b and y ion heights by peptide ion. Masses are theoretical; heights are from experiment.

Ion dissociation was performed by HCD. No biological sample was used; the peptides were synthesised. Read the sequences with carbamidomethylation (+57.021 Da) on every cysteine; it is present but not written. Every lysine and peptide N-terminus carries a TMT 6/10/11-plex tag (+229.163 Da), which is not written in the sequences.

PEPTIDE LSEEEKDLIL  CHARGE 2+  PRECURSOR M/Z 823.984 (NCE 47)
343.254 100 b1
430.286 55 b2
473.297 26 y4
559.329 66 b3
587.840 7 b6 2+
645.353 92 b7 2+
688.371 63 b4
701.895 5 b8 2+
817.414 36 b5
830.555 7 y5
1217.683 9 y8
1289.699 4 b7

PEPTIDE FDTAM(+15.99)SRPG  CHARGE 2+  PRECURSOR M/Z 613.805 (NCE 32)
173.092 63 y2
329.193 13 y3
377.239 22 b1
416.225 14 y4
492.266 100 b2
527.763 92 b7 2+
576.289 8 b8 2+
593.313 23 b3
634.298 4 y6
664.350 58 b4
735.345 45 y7
811.386 24 b5
850.372 18 y8
898.418 6 b6

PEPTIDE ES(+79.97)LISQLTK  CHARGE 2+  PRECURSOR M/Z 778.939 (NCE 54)
359.213 100 b1
376.276 39 y1
477.323 22 y2
590.407 4 y3
805.498 4 y5

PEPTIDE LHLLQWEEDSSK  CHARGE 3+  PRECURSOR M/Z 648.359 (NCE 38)
240.660 18 b2 2+
297.202 44 b3 2+
343.254 23 b1
353.744 22 b4 2+
376.276 31 y1
417.774 50 b5 2+
463.308 37 y2
480.313 100 b2
510.813 8 b6 2+
550.340 55 y3
575.335 10 b7 2+
593.397 65 b3
639.856 1 b8 2+
665.367 35 y4
706.481 42 b4
794.409 36 y5
834.540 24 b5
923.452 17 y6
1020.619 3 b6
1109.531 8 y7

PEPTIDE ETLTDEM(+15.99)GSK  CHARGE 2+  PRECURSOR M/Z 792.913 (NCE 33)
359.213 63 b1
376.276 31 y1
460.260 39 b2
463.308 12 y2
520.329 40 y3
573.345 42 b3
667.365 11 y4
674.392 19 b4
789.419 100 b5
796.407 29 y5
911.434 7 y6
918.462 29 b6
1012.482 11 y7
1065.497 4 b7
1125.566 6 y8
1226.614 9 y9

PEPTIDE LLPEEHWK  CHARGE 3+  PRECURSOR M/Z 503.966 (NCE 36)
343.254 27 b1
350.211 26 y3 2+
376.276 61 y1
414.732 4 y4 2+
456.338 70 b2
474.771 16 b6 2+
527.780 12 y6 2+
553.391 2 b3
562.355 100 y2
567.811 2 b7 2+
584.322 3 y7 2+
682.434 31 b4
699.414 10 y3
811.476 40 b5
828.457 2 y4
948.535 3 b6
957.499 1 y5
1054.552 2 y6

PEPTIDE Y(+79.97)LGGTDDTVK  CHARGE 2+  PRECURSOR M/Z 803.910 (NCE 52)
376.276 57 y1
473.200 100 b1
475.344 13 y2
576.392 7 y3
586.284 9 b2
643.305 12 b3
691.419 6 y4
700.327 7 b4
916.401 7 b6
1031.428 4 b7

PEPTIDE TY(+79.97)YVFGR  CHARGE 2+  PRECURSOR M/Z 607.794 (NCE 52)
175.119 100 y1
232.140 44 y2
331.218 84 b1
379.209 34 y3
478.277 13 y4
574.248 68 b2
641.341 7 y5
737.311 23 b3
836.379 3 b4

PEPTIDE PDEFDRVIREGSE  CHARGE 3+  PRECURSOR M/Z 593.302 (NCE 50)
148.060 40 y1
235.092 15 y2
327.223 2 b1
421.157 2 y4
442.250 100 b2
473.259 14 y8 2+
495.248 28 b6 2+
530.773 5 y9 2+
544.782 5 b7 2+
571.292 45 b3
577.258 10 y5
601.324 5 b8 2+
604.307 8 y10 2+
668.828 5 y11 2+
690.342 22 y6
718.361 10 b4
772.407 2 b11 2+
789.410 14 y7
833.388 16 b5
989.489 2 b6

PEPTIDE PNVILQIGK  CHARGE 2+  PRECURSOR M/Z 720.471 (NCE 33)
327.223 2 b1
376.276 31 y1
433.297 100 y2
441.266 33 b2
540.334 82 b3
546.381 53 y3
653.418 86 b4
674.440 59 y4
766.502 55 b5
787.524 73 y5
894.561 44 b6
900.608 45 y6
999.676 9 y7
1007.645 26 b7
1064.667 6 b8
1113.719 6 y8